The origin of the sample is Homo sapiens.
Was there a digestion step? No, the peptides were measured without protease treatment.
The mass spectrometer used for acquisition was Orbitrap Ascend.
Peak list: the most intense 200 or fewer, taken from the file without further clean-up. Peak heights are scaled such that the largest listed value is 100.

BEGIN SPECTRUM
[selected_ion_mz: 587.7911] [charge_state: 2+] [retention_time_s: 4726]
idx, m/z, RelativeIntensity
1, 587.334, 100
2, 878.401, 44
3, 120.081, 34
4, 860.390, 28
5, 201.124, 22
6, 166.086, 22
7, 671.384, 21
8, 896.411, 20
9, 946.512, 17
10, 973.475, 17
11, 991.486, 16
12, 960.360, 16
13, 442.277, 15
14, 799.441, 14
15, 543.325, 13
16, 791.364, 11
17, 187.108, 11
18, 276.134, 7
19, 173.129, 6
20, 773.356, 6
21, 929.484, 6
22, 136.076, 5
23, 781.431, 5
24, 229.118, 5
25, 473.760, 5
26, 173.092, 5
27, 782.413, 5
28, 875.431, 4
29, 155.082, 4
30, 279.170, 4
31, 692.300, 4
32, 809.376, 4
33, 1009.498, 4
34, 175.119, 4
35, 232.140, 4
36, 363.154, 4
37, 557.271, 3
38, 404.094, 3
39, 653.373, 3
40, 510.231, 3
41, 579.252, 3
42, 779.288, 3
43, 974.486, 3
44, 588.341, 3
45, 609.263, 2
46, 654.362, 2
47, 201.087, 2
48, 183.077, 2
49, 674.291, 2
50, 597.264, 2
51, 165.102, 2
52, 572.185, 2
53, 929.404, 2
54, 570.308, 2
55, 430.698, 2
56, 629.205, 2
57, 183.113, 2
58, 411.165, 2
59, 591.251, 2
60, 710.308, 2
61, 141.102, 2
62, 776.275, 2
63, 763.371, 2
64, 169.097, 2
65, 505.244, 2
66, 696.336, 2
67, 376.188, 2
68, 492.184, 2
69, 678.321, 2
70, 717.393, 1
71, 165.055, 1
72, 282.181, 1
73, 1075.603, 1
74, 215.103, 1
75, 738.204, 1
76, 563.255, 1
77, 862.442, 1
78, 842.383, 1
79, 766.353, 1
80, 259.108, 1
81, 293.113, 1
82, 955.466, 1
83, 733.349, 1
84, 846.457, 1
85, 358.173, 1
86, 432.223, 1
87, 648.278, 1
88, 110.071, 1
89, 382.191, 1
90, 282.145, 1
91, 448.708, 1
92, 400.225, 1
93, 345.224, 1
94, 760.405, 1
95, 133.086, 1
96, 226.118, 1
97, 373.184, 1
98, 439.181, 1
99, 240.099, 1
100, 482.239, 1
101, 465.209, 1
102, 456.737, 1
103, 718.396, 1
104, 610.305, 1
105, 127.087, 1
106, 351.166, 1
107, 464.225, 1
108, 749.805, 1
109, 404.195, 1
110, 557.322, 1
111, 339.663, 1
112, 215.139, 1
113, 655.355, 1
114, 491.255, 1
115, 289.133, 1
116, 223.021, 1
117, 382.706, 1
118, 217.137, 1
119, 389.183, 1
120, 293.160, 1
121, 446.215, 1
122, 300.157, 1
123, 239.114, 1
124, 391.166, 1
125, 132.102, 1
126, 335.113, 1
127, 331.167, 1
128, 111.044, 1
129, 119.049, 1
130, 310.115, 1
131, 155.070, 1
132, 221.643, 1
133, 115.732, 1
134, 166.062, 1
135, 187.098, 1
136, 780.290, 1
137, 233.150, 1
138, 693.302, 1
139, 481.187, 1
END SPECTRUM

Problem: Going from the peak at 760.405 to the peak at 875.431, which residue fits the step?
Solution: It works out to 115.026, which fits aspartate (D) (residue mass 115.027).

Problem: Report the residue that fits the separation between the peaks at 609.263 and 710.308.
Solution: gap=101.045; residue=threonine (T); residue mass=101.048

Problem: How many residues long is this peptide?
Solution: 11 amino acid residues.

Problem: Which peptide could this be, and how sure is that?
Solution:
1. EAVDGHTVSIF (0.99)

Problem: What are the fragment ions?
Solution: 878.40 -> b9-H2O | 120.08 -> imm. F | 166.09 -> y1 | 896.41 -> b9 | 991.49 -> b10-H2O | 791.36 -> b8-H2O | 173.09 -> a2 | 875.43 -> y8 | 279.17 -> y2 | 692.30 -> b7-H2O | 809.38 -> b8 | 1009.50 -> b10 | 609.26 -> b6 | 201.09 -> b2 | 183.08 -> b2-H2O | 411.17 -> int(DGHT) | 591.25 -> b6-H2O | 710.31 -> b7 | 505.24 -> b10²⁺ | 110.07 -> imm. H | 282.15 -> b3-H2O | 448.71 -> b9²⁺ | 760.41 -> y7 | 300.16 -> b3 | 310.12 -> int(DGH) | 693.30 -> b7-H2O+i

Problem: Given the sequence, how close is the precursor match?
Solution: Calculated m/z: 587.7906; error: +0.9 ppm.

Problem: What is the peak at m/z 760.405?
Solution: m/z 760.405: y7, the last 7 residues (GHTVSIF), charge 1+.